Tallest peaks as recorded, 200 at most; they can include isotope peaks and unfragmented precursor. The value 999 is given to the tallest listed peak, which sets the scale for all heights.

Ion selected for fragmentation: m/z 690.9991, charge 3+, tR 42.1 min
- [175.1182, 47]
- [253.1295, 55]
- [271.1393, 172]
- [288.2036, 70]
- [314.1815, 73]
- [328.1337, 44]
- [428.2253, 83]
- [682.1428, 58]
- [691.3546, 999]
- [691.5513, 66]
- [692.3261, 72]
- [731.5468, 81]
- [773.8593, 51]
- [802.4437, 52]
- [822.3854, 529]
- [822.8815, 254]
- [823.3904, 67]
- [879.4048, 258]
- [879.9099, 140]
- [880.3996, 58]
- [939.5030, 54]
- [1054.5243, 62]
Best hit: AK[GG]NPYEEADHNSLAEIR
Conf.: firm, 99%
Modifications: a diglycine remnant of ubiquitin on K2
Elemental formula: C87H135N27O32
Theoretical neutral mass: 2069.9766 Da
Explained intensity: 52%
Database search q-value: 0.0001
Peak annotations: {"175.1182": "y(1)", "288.2036": "y(2)", "314.1815": "b(2)", "428.2253": "b(3)", "773.8593": "y(13)^2+", "802.4437": "y(7)", "822.3854": "y(14)^2+", "822.8815": "y(14)^2+ iso1", "823.3904": "y(14)^2+ iso2", "879.4048": "y(15)^2+", "879.9099": "y(15)^2+ iso1", "939.5030": "y(8)", "1054.5243": "y(9)"}

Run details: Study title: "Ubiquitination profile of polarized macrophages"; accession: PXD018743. The sample material stems from Mus musculus. Sample conditions: material: macrophages; treatment: lipopolysaccharide; extract: K-ε-GG ubiquitin remnant peptide enrichment. Proteolytic enzyme: trypsin. Note that the data were acquired on Q Exactive with HCD fragmentation.